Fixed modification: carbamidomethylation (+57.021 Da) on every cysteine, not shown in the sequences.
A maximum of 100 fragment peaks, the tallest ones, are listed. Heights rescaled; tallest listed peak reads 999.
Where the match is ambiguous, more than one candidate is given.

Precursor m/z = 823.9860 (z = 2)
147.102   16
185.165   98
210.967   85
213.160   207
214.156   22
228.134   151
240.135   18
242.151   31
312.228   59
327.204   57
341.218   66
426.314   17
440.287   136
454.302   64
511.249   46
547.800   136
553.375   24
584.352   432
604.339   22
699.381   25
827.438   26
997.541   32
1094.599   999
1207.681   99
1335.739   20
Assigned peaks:
* 584.352 = y5
* 699.381 = y6
* 827.438 = y7
* 997.541 = y9
* 1094.599 = y10
* 547.800 = y10^2
* 1207.681 = y11
* 604.339 = y11^2
* 1335.739 = y12
* 213.160 = b2
* 312.228 = b3
* 440.287 = b4
* 553.375 = b5
* 185.165 = a2
* 214.156 = internal QL-CO
* 228.134 = internal VQ
* 242.151 = internal QL
* 327.204 = internal VVQ
* 341.218 = internal VQL
* 511.249 = internal PGLQD
Call: IVVQLPGLQDPAQLR (confident)
Modifications: none
Chemical formula: C74H127N21O21
Error: +3.6 ppm
Matched intensity: 93%
Observed mass: 1645.957 Da
Order taken from the database: I1-V2, G7-L8, P11-R15

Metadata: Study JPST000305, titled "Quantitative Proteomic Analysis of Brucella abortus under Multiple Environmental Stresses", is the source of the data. The sample material stems from Brucella abortus. Experimental condition: strain: 104-M; material: cells. Digestion of the proteins employed trypsin. The data come from Q Exactive.